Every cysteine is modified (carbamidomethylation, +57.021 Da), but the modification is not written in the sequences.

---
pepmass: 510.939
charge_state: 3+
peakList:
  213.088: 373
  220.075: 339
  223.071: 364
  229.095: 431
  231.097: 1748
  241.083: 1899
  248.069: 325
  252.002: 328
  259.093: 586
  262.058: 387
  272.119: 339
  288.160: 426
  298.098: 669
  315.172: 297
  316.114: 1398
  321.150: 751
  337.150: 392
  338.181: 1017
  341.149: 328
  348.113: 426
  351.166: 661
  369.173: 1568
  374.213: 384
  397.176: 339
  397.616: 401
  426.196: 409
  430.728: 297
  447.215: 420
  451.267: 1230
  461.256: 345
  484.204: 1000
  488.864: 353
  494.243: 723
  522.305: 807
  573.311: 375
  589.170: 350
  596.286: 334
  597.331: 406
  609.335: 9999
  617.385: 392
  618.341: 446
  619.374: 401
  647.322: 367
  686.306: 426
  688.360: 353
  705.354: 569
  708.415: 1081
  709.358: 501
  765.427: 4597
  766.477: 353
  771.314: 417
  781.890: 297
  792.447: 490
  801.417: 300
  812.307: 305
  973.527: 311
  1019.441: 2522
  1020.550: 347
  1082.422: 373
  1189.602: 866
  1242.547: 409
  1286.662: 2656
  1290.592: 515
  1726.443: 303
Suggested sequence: LSNAPVKDMPMVTK, probability 0.90
Modified residues: none
Molecular formula: C66H115N17O20S2
Matched intensity: 7%
Taxon: Saccharomyces cerevisiae
Precursor neutral mass: 1529.795 Da
Order not fixed by the main ion series: S2-N3, P5-M9, P10-K14
Annotation: 369.173 b4-NH3 | 709.358 y13 2+ | 288.160 y5 2+ | 573.311 y10 2+ | 688.360 y6-H2O | 315.172 b3

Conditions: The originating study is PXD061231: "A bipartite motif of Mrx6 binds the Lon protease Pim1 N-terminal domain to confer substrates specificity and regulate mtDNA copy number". The sample was obtained from Saccharomyces cerevisiae. Sample details: material: mitochondria. Proteolysis was carried out with trypsin. Acquisition was done on impact II. The software merged each recognised isotope cluster into one peak at charge 1.